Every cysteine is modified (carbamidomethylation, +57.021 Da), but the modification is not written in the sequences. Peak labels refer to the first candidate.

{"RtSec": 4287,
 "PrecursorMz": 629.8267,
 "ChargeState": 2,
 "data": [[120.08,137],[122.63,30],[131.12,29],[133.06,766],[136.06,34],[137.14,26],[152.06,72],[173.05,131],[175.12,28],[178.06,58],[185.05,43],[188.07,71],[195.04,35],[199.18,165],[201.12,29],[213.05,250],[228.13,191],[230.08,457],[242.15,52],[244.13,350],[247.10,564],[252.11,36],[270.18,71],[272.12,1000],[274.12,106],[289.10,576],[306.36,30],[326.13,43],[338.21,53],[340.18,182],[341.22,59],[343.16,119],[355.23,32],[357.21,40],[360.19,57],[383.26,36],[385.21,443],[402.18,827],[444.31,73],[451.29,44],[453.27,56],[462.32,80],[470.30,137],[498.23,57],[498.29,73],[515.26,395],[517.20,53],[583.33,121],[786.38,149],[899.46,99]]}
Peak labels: 133.06 is y1, 173.05 is b2, 228.13 is internal LN, 230.08 is y2-NH3, 242.15 is internal QL, 244.13 is a3, 247.10 is y2, 270.18 is internal GVL, 272.12 is b3, 274.12 is internal LC, 289.10 is internal CQ, 341.22 is internal LLN, 343.16 is y3-NH3, 355.23 is internal QLL, 357.21 is a4, 360.19 is y3, 383.26 is internal GVLL, 385.21 is b4, 402.18 is internal LCQ, 470.30 is a5, 498.29 is b5, 515.26 is internal LLCQ, 786.38 is b7, 899.46 is b8
First choice: DGVLLCQLLNN
Est. probability: 99%
PTMs: only the fixed ones | Molecular formula: C53H91N15O18S | Theoretical neutral mass: 1257.6387 Da | Intensity explained: 79% | Cleavages seen: 8 of 10 | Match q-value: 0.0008 | Order not shown by the fragments: D1-G2, C6-Q7

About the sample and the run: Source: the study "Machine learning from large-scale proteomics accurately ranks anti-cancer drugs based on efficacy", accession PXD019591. The sample analysed here came from Homo sapiens. Recorded for this sample: material: cancer cell line. Protein digestion was performed with trypsin. Analysis was carried out on Q Exactive Plus.